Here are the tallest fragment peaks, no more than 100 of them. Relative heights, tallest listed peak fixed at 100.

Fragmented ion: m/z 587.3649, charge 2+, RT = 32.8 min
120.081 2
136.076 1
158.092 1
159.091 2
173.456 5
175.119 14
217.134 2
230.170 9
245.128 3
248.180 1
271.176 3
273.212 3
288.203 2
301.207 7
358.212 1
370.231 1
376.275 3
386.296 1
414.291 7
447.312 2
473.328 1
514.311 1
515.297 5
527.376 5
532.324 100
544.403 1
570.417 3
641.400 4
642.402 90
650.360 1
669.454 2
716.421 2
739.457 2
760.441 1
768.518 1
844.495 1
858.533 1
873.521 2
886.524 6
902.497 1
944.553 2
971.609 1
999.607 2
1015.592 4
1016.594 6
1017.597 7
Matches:
1. [TMT6plex]-ALLDPFLR (99%)
PTMs: a TMT 6/10/11-plex tag on the N-terminus
Error: +2.7 ppm
Explained intensity: 84%
Cleavages seen: 7 of 7
From protein: Coiled-coil domain-containing protein 188 (CCDC188, H7C350)
Residues: 386-393
Organism: Homo sapiens
Measured neutral mass: 1172.715 Da
Peak identities:
120.081: Imm-F
158.092: y1-NH3
175.119: y1
217.134: PF-CO internal
230.170: whole tag
245.128: PF internal
271.176: y2-NH3
273.212: a1
288.203: y2
301.207: b1
358.212: PFL internal
386.296: a2
414.291: b2
514.311: y4-H2O
515.297: y4-NH3
527.376: b3
532.324: y4
642.402: b4
739.457: b5
760.441: y6
858.533: a6
873.521: y7
886.524: b6
971.609: a7
999.607: b7

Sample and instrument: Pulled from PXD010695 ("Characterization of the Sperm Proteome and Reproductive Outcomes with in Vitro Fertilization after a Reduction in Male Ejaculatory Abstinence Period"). organism=Homo sapiens. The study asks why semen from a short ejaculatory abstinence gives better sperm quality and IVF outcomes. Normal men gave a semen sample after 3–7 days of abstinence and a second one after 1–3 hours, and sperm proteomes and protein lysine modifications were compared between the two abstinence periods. Experimental condition: material: sperm from semen; clinical group: normal. Protease for the digest: trypsin. Instrument: Orbitrap Fusion, HCD.